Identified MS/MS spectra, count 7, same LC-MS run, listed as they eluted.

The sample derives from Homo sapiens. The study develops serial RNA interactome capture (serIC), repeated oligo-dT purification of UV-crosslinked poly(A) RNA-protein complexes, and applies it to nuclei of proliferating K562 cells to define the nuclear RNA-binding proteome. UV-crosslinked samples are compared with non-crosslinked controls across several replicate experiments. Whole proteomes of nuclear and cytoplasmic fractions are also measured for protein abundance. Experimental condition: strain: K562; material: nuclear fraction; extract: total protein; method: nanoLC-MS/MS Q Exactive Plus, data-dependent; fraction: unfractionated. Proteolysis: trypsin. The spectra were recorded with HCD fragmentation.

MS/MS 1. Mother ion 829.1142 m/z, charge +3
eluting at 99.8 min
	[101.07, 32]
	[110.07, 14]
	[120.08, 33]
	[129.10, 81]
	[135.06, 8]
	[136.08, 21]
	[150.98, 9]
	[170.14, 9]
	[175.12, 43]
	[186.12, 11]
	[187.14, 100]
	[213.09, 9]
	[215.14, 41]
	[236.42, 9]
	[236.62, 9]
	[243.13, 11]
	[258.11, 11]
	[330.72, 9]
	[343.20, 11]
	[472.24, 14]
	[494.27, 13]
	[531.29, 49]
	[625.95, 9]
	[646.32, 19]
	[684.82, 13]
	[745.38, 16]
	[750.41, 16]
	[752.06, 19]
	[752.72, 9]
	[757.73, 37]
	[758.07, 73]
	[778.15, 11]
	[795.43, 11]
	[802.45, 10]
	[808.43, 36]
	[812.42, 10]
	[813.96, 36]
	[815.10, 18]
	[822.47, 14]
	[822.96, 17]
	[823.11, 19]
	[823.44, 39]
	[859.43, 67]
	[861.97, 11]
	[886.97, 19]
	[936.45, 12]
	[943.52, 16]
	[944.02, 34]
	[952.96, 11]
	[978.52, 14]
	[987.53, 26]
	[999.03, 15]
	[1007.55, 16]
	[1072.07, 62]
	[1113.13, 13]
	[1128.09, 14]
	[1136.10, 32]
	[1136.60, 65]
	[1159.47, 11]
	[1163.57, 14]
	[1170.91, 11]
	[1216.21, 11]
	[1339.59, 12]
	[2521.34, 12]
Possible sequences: {"TLQEQLEKAKESLKNVDENIR": "99%"}
Elemental formula: C105H181N31O38; Species: Homo sapiens; Stretches of unproven order: E7-L13, E18-I20
Peaks accounted for:
	[101.07, 32] (immonium Q)
	[110.07, 14] (?)
	[120.08, 33] (?)
	[129.10, 81] (?)
	[135.06, 8] (?)
	[136.08, 21] (?)
	[150.98, 9] (?)
	[170.14, 9] (?)
	[175.12, 43] (y1)
	[186.12, 11] (?)
	[187.14, 100] (a2)
	[213.09, 9] (?)
	[215.14, 41] (b2)
	[236.42, 9] (?)
	[236.62, 9] (?)
	[243.13, 11] (internal LE)
	[258.11, 11] (internal QE)
	[330.72, 9] (?)
	[343.20, 11] (b3)
	[472.24, 14] (b4)
	[494.27, 13] (y8(2+))
	[531.29, 49] (y4)
	[625.95, 9] (?)
	[646.32, 19] (y5)
	[684.82, 13] (?)
	[745.38, 16] (y6)
	[750.41, 16] (?)
	[752.06, 19] (?)
	[752.72, 9] (?)
	[757.73, 37] (y19(3+))
	[758.07, 73] (y19(3+) iso1)
	[778.15, 11] (?)
	[795.43, 11] (y20(3+))
	[802.45, 10] (?)
	[808.43, 36] (?)
	[812.42, 10] (?)
	[813.96, 36] (b14(2+))
	[815.10, 18] (?)
	[822.47, 14] (?)
	[822.96, 17] (?)
	[823.11, 19] (precursor-18(3+))
	[823.44, 39] (precursor-17(3+))
	[859.43, 67] (y7)
	[861.97, 11] (b15-18(2+))
	[886.97, 19] (y15(2+))
	[936.45, 12] (?)
	[943.52, 16] (y16(2+))
	[944.02, 34] (y16(2+) iso1)
	[952.96, 11] (?)
	[978.52, 14] (?)
	[987.53, 26] (y8)
	[999.03, 15] (y17-17(2+))
	[1007.55, 16] (y17(2+))
	[1072.07, 62] (y18(2+))
	[1113.13, 13] (?)
	[1128.09, 14] (?)
	[1136.10, 32] (y19(2+))
	[1136.60, 65] (y19(2+) iso1)
	[1159.47, 11] (?)
	[1163.57, 14] (?)
	[1170.91, 11] (?)
	[1216.21, 11] (?)
	[1339.59, 12] (?)
	[2521.34, 12] (?)

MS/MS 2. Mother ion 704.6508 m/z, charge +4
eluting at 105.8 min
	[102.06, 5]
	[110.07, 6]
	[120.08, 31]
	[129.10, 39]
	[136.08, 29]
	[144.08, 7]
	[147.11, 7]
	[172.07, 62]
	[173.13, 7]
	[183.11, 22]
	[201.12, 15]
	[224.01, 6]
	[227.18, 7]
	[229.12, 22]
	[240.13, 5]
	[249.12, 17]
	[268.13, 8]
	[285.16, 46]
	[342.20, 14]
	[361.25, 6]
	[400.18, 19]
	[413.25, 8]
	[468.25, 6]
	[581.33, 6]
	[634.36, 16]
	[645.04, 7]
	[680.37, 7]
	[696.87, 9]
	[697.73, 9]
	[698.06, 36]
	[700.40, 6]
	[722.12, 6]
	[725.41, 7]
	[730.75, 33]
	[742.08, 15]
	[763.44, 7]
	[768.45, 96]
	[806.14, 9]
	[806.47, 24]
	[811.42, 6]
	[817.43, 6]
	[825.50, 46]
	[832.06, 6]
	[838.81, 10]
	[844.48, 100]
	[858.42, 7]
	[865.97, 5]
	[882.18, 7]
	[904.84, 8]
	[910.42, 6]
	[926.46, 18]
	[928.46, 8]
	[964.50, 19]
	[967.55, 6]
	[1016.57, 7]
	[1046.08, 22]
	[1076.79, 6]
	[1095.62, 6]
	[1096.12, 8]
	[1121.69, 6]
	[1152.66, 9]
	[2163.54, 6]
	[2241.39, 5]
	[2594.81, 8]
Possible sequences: {"NGIDILVGTPGRIKDHIQNGKLDLTK": "90%"}
Elemental formula: C123H211N37O38; Species: Homo sapiens; Stretches of unproven order: N1-G2, G8-T9, P10-I17, Q18-D23, L24-T25
Peaks accounted for:
	[102.06, 5] (?)
	[110.07, 6] (immonium H)
	[120.08, 31] (?)
	[129.10, 39] (y1-18)
	[136.08, 29] (?)
	[144.08, 7] (a2)
	[147.11, 7] (y1)
	[172.07, 62] (b2)
	[173.13, 7] (?)
	[183.11, 22] (?)
	[201.12, 15] (internal ID-28)
	[224.01, 6] (?)
	[227.18, 7] (internal IL)
	[229.12, 22] (internal ID)
	[240.13, 5] (?)
	[249.12, 17] (?)
	[268.13, 8] (b3-17)
	[285.16, 46] (b3)
	[342.20, 14] (internal IDI)
	[361.25, 6] (y3)
	[400.18, 19] (b4)
	[413.25, 8] (internal NGKL)
	[468.25, 6] (?)
	[581.33, 6] (?)
	[634.36, 16] (?)
	[645.04, 7] (y17(3+))
	[680.37, 7] (?)
	[696.87, 9] (?)
	[697.73, 9] (y19(3+))
	[698.06, 36] (?)
	[700.40, 6] (?)
	[722.12, 6] (?)
	[725.41, 7] (b7)
	[730.75, 33] (y20(3+))
	[742.08, 15] (?)
	[763.44, 7] (?)
	[768.45, 96] (y21(3+))
	[806.14, 9] (y22(3+))
	[806.47, 24] (?)
	[811.42, 6] (?)
	[817.43, 6] (?)
	[825.50, 46] (?)
	[832.06, 6] (?)
	[838.81, 10] (?)
	[844.48, 100] (y23(3+))
	[858.42, 7] (?)
	[865.97, 5] (?)
	[882.18, 7] (y24(3+))
	[904.84, 8] (?)
	[910.42, 6] (?)
	[926.46, 18] (?)
	[928.46, 8] (?)
	[964.50, 19] (?)
	[967.55, 6] (?)
	[1016.57, 7] (y9)
	[1046.08, 22] (y19(2+))
	[1076.79, 6] (?)
	[1095.62, 6] (y20(2+))
	[1096.12, 8] (y20(2+) iso1)
	[1121.69, 6] (?)
	[1152.66, 9] (?)
	[2163.54, 6] (?)
	[2241.39, 5] (?)
	[2594.81, 8] (?)

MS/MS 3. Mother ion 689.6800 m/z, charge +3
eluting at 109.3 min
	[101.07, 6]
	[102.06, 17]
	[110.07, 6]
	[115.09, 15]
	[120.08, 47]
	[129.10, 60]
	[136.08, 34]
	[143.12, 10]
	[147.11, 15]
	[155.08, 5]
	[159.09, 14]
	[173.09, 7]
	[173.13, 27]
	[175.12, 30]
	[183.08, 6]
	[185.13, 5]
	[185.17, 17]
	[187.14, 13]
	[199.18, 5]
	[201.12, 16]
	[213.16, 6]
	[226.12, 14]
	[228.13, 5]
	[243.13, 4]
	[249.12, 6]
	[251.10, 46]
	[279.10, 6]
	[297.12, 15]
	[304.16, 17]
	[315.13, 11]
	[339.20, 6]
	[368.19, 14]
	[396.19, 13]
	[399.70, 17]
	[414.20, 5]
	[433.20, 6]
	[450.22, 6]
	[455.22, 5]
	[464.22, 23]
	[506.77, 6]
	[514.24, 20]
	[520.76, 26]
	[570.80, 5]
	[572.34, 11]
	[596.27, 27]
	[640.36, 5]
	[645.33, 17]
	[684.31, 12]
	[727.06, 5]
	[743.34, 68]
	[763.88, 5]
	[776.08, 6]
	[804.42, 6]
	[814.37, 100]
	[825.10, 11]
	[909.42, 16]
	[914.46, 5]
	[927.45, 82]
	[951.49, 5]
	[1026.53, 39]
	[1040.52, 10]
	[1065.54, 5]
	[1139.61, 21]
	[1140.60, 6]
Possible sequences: {"EANVKC(cam)PQIVIAFYEER as its M+1 isotope": "90%"}
Elemental formula: C92H144N24O28S; Species: Homo sapiens; Stretches of unproven order: E1-N3, K5-Q8
Peaks accounted for:
	[101.07, 6] (immonium Q)
	[102.06, 17] (a1)
	[110.07, 6] (?)
	[115.09, 15] (?)
	[120.08, 47] (immonium F)
	[129.10, 60] (?)
	[136.08, 34] (immonium Y)
	[143.12, 10] (?)
	[147.11, 15] (?)
	[155.08, 5] (?)
	[159.09, 14] (?)
	[173.09, 7] (a2)
	[173.13, 27] (?)
	[175.12, 30] (y1)
	[183.08, 6] (b2-18)
	[185.13, 5] (internal IA)
	[185.17, 17] (internal IV-28)
	[187.14, 13] (?)
	[199.18, 5] (?)
	[201.12, 16] (?)
	[213.16, 6] (internal IV)
	[226.12, 14] (internal PQ)
	[228.13, 5] (?)
	[243.13, 4] (?)
	[249.12, 6] (?)
	[251.10, 46] (?)
	[279.10, 6] (?)
	[297.12, 15] (b3-18)
	[304.16, 17] (y2)
	[315.13, 11] (b3)
	[339.20, 6] (internal PQI)
	[368.19, 14] (?)
	[396.19, 13] (b4-18)
	[399.70, 17] (?)
	[414.20, 5] (b4)
	[433.20, 6] (y3)
	[450.22, 6] (?)
	[455.22, 5] (b8-18(2+))
	[464.22, 23] (b8(2+))
	[506.77, 6] (?)
	[514.24, 20] (internal KC(cam)PQ)
	[520.76, 26] (b9(2+))
	[570.80, 5] (?)
	[572.34, 11] (?)
	[596.27, 27] (y4)
	[640.36, 5] (?)
	[645.33, 17] (?)
	[684.31, 12] (b6-18)
	[727.06, 5] (?)
	[743.34, 68] (y5)
	[763.88, 5] (?)
	[776.08, 6] (?)
	[804.42, 6] (?)
	[814.37, 100] (y6)
	[825.10, 11] (?)
	[909.42, 16] (b8-18)
	[914.46, 5] (?)
	[927.45, 82] (y7)
	[951.49, 5] (?)
	[1026.53, 39] (y8)
	[1040.52, 10] (b9)
	[1065.54, 5] (?)
	[1139.61, 21] (?)
	[1140.60, 6] (?)

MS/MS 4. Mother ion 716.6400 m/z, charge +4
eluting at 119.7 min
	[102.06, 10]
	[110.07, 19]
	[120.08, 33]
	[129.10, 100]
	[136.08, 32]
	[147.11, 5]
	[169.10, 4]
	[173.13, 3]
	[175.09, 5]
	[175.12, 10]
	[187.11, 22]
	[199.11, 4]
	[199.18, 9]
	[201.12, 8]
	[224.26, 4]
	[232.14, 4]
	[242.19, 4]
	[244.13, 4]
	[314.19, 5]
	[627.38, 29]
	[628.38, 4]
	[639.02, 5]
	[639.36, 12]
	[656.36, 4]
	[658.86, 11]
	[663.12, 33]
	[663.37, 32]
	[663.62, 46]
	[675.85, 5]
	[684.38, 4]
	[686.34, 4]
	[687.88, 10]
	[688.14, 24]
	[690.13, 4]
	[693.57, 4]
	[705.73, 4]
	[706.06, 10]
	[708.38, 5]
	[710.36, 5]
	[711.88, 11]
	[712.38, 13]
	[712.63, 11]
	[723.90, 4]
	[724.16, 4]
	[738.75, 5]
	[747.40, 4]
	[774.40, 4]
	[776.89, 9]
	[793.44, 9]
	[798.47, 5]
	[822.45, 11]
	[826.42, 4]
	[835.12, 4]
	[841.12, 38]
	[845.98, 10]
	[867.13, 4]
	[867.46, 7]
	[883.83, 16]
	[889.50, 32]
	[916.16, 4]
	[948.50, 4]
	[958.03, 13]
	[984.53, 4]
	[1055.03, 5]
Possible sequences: {"DVKGSYVSIHSSGFRDFLLKPELLR": "90%"}
Elemental formula: C131H207N35O37; Species: Homo sapiens; Stretches of unproven order: G4-S5, S8-I9, S12-K20, P21-L24
Peaks accounted for:
	[102.06, 10] (immonium E)
	[110.07, 19] (immonium H)
	[120.08, 33] (immonium F)
	[129.10, 100] (?)
	[136.08, 32] (immonium Y)
	[147.11, 5] (?)
	[169.10, 4] (?)
	[173.13, 3] (?)
	[175.09, 5] (?)
	[175.12, 10] (y1)
	[187.11, 22] (a2)
	[199.11, 4] (?)
	[199.18, 9] (?)
	[201.12, 8] (?)
	[224.26, 4] (?)
	[232.14, 4] (?)
	[242.19, 4] (?)
	[244.13, 4] (b5(2+))
	[314.19, 5] (y5(2+))
	[627.38, 29] (y5)
	[628.38, 4] (?)
	[639.02, 5] (y16(3+))
	[639.36, 12] (?)
	[656.36, 4] (?)
	[658.86, 11] (?)
	[663.12, 33] (y23(4+))
	[663.37, 32] (y23(4+) iso1)
	[663.62, 46] (y23(4+) iso2)
	[675.85, 5] (?)
	[684.38, 4] (?)
	[686.34, 4] (?)
	[687.88, 10] (y24(4+))
	[688.14, 24] (y24(4+) iso1)
	[690.13, 4] (?)
	[693.57, 4] (?)
	[705.73, 4] (y18(3+))
	[706.06, 10] (y18(3+) iso1)
	[708.38, 5] (?)
	[710.36, 5] (?)
	[711.88, 11] (?)
	[712.38, 13] (precursor-17(4+))
	[712.63, 11] (precursor-17(4+) iso1)
	[723.90, 4] (?)
	[724.16, 4] (?)
	[738.75, 5] (y19(3+))
	[747.40, 4] (?)
	[774.40, 4] (?)
	[776.89, 9] (?)
	[793.44, 9] (?)
	[798.47, 5] (?)
	[822.45, 11] (?)
	[826.42, 4] (?)
	[835.12, 4] (?)
	[841.12, 38] (y22(3+))
	[845.98, 10] (y14(2+))
	[867.13, 4] (?)
	[867.46, 7] (?)
	[883.83, 16] (y23(3+))
	[889.50, 32] (y15(2+))
	[916.16, 4] (?)
	[948.50, 4] (?)
	[958.03, 13] (y16(2+))
	[984.53, 4] (?)
	[1055.03, 5] (?)

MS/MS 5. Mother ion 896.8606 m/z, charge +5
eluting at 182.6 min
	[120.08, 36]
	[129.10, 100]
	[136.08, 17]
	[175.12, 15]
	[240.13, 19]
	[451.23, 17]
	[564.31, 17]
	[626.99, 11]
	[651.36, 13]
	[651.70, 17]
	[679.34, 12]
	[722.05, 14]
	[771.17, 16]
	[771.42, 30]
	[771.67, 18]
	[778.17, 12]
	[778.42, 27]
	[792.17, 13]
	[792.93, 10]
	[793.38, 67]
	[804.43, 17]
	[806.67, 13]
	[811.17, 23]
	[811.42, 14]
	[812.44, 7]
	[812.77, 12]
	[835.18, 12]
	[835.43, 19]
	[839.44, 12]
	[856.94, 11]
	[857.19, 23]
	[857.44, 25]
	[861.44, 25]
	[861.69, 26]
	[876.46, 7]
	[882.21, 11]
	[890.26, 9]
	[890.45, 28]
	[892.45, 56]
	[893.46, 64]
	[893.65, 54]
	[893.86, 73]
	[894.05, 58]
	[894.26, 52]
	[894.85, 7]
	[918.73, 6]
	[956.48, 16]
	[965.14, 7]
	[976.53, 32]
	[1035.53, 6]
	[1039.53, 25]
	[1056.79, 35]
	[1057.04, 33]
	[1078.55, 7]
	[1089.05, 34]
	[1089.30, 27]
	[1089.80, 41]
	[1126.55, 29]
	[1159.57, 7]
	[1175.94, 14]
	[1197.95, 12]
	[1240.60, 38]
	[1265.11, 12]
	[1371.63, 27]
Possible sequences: {"KESYSVYVYKVLKQVHPDTGISSKAMGIMNSFVNDIFER": "90%"}
Elemental formula: C202H315N51O60S2; Stretches of unproven order: K1-V8, Y9-K10, V11-K13, Q14-H16, P17-D18, T19-I21, S22-I28, F37-E38
Peaks accounted for:
	[120.08, 36] (immonium F)
	[129.10, 100] (?)
	[136.08, 17] (immonium Y)
	[175.12, 15] (y1)
	[240.13, 19] (b2-18)
	[451.23, 17] (y3)
	[564.31, 17] (y4)
	[626.99, 11] (?)
	[651.36, 13] (b16(3+))
	[651.70, 17] (b16(3+) iso1)
	[679.34, 12] (y5)
	[722.05, 14] (b18(3+))
	[771.17, 16] (?)
	[771.42, 30] (?)
	[771.67, 18] (?)
	[778.17, 12] (?)
	[778.42, 27] (?)
	[792.17, 13] (?)
	[792.93, 10] (?)
	[793.38, 67] (y6)
	[804.43, 17] (?)
	[806.67, 13] (?)
	[811.17, 23] (?)
	[811.42, 14] (?)
	[812.44, 7] (b21(3+))
	[812.77, 12] (b21(3+) iso1)
	[835.18, 12] (?)
	[835.43, 19] (?)
	[839.44, 12] (?)
	[856.94, 11] (?)
	[857.19, 23] (?)
	[857.44, 25] (?)
	[861.44, 25] (?)
	[861.69, 26] (?)
	[876.46, 7] (?)
	[882.21, 11] (?)
	[890.26, 9] (?)
	[890.45, 28] (?)
	[892.45, 56] (y7)
	[893.46, 64] (precursor-17(5+))
	[893.65, 54] (?)
	[893.86, 73] (?)
	[894.05, 58] (?)
	[894.26, 52] (?)
	[894.85, 7] (?)
	[918.73, 6] (?)
	[956.48, 16] (b8)
	[965.14, 7] (y26(3+))
	[976.53, 32] (b16(2+))
	[1035.53, 6] (?)
	[1039.53, 25] (y8)
	[1056.79, 35] (?)
	[1057.04, 33] (?)
	[1078.55, 7] (y29(3+))
	[1089.05, 34] (?)
	[1089.30, 27] (?)
	[1089.80, 41] (?)
	[1126.55, 29] (y9)
	[1159.57, 7] (?)
	[1175.94, 14] (?)
	[1197.95, 12] (?)
	[1240.60, 38] (y10)
	[1265.11, 12] (y23(2+))
	[1371.63, 27] (y11)

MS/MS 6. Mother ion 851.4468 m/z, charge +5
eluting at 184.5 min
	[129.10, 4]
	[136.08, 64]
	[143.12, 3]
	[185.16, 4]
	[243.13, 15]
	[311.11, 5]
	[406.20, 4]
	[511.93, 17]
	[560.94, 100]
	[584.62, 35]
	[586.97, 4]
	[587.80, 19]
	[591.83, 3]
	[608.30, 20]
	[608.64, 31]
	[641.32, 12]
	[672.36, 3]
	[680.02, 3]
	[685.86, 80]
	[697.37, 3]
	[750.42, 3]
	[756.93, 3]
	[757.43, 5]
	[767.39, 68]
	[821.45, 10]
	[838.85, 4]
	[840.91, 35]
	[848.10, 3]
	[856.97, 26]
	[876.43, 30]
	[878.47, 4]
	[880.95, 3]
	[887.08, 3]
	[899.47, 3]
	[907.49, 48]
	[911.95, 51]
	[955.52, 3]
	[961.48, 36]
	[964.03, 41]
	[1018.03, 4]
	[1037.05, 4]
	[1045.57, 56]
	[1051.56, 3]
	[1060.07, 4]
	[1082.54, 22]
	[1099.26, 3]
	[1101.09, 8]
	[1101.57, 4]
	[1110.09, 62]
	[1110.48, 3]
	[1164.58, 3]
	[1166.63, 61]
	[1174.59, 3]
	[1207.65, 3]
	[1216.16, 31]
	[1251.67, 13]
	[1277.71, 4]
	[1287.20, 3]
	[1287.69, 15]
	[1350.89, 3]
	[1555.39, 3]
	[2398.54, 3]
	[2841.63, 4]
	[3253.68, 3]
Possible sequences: {"KGNYAERVGAGAPVYM(ox)AAVLEYLTAEILELAGNAARDNKK": "90%"}
Elemental formula: C187H302N52O59S; Stretches of unproven order: K1-A12, P13-V14, I27-K40
Peaks accounted for:
	[129.10, 4] (y1-18)
	[136.08, 64] (immonium Y)
	[143.12, 3] (?)
	[185.16, 4] (?)
	[243.13, 15] (internal LE)
	[311.11, 5] (internal YM(ox))
	[406.20, 4] (internal LEY)
	[511.93, 17] (b15(3+))
	[560.94, 100] (b16(3+))
	[584.62, 35] (b17(3+))
	[586.97, 4] (?)
	[587.80, 19] (b12(2+))
	[591.83, 3] (?)
	[608.30, 20] (b18(3+))
	[608.64, 31] (b18(3+) iso1)
	[641.32, 12] (b19(3+))
	[672.36, 3] (?)
	[680.02, 3] (?)
	[685.86, 80] (b14(2+))
	[697.37, 3] (y19(3+))
	[750.42, 3] (?)
	[756.93, 3] (y14(2+))
	[757.43, 5] (y14(2+) iso1)
	[767.39, 68] (b15(2+))
	[821.45, 10] (y15(2+))
	[838.85, 4] (?)
	[840.91, 35] (b16(2+))
	[848.10, 3] (?)
	[856.97, 26] (y16(2+))
	[876.43, 30] (b17(2+))
	[878.47, 4] (?)
	[880.95, 3] (?)
	[887.08, 3] (?)
	[899.47, 3] (y8-17)
	[907.49, 48] (y17(2+))
	[911.95, 51] (b18(2+))
	[955.52, 3] (?)
	[961.48, 36] (b19(2+))
	[964.03, 41] (y18(2+))
	[1018.03, 4] (b20(2+))
	[1037.05, 4] (y19-17(2+))
	[1045.57, 56] (y19(2+))
	[1051.56, 3] (?)
	[1060.07, 4] (?)
	[1082.54, 22] (b21(2+))
	[1099.26, 3] (?)
	[1101.09, 8] (y20-18(2+))
	[1101.57, 4] (y20-17(2+))
	[1110.09, 62] (y20(2+))
	[1110.48, 3] (?)
	[1164.58, 3] (?)
	[1166.63, 61] (y21(2+))
	[1174.59, 3] (b12)
	[1207.65, 3] (y22-17(2+))
	[1216.16, 31] (y22(2+))
	[1251.67, 13] (y23(2+))
	[1277.71, 4] (?)
	[1287.20, 3] (y24(2+))
	[1287.69, 15] (?)
	[1350.89, 3] (?)
	[1555.39, 3] (?)
	[2398.54, 3] (?)
	[2841.63, 4] (?)
	[3253.68, 3] (?)

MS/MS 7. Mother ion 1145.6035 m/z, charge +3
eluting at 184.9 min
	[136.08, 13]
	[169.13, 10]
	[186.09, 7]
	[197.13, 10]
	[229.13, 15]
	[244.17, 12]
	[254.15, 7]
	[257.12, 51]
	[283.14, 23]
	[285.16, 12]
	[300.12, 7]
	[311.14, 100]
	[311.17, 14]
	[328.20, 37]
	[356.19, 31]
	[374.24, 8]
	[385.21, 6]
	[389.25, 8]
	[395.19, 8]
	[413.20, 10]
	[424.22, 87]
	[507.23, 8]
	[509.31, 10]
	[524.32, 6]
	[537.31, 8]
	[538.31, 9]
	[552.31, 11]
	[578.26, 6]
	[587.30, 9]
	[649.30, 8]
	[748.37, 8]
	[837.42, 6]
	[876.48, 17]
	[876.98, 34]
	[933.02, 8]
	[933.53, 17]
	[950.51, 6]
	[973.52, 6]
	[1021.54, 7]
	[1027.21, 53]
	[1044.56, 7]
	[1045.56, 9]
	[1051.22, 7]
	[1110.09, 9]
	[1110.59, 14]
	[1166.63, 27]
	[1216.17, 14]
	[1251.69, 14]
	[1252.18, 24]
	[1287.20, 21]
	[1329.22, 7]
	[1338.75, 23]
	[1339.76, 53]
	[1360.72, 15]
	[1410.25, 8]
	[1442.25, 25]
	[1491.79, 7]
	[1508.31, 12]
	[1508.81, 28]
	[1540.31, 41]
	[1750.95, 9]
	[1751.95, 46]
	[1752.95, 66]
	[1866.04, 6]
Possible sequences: {"VGAGAPVYM(ox)AAVLEYLTAEILELAGNAARDNKK": "90%"}
Elemental formula: C152H248N40O48S; Stretches of unproven order: V1-G4, Y15-L23, G25-D30, N31-K33
Peaks accounted for:
	[136.08, 13] (immonium Y)
	[169.13, 10] (?)
	[186.09, 7] (internal GAG)
	[197.13, 10] (?)
	[229.13, 15] (?)
	[244.17, 12] (?)
	[254.15, 7] (?)
	[257.12, 51] (internal NAA)
	[283.14, 23] (?)
	[285.16, 12] (b4)
	[300.12, 7] (?)
	[311.14, 100] (?)
	[311.17, 14] (?)
	[328.20, 37] (a5)
	[356.19, 31] (b5)
	[374.24, 8] (?)
	[385.21, 6] (?)
	[389.25, 8] (y3)
	[395.19, 8] (?)
	[413.20, 10] (?)
	[424.22, 87] (?)
	[507.23, 8] (internal PVYM(ox))
	[509.31, 10] (?)
	[524.32, 6] (a7)
	[537.31, 8] (?)
	[538.31, 9] (?)
	[552.31, 11] (b7)
	[578.26, 6] (internal PVYM(ox)A)
	[587.30, 9] (?)
	[649.30, 8] (internal PVYM(ox)AA)
	[748.37, 8] (?)
	[837.42, 6] (?)
	[876.48, 17] (?)
	[876.98, 34] (?)
	[933.02, 8] (?)
	[933.53, 17] (?)
	[950.51, 6] (?)
	[973.52, 6] (y9)
	[1021.54, 7] (?)
	[1027.21, 53] (?)
	[1044.56, 7] (y10)
	[1045.56, 9] (y19(2+))
	[1051.22, 7] (?)
	[1110.09, 9] (y20(2+))
	[1110.59, 14] (y20(2+) iso1)
	[1166.63, 27] (y21(2+))
	[1216.17, 14] (y22(2+))
	[1251.69, 14] (y23(2+))
	[1252.18, 24] (y23(2+) iso1)
	[1287.20, 21] (y24(2+))
	[1329.22, 7] (?)
	[1338.75, 23] (?)
	[1339.76, 53] (?)
	[1360.72, 15] (y25(2+))
	[1410.25, 8] (y26-64(2+))
	[1442.25, 25] (y26(2+))
	[1491.79, 7] (y27(2+))
	[1508.31, 12] (y28-64(2+))
	[1508.81, 28] (y28-64(2+) iso1)
	[1540.31, 41] (y28(2+))
	[1750.95, 9] (?)
	[1751.95, 46] (?)
	[1752.95, 66] (?)
	[1866.04, 6] (?)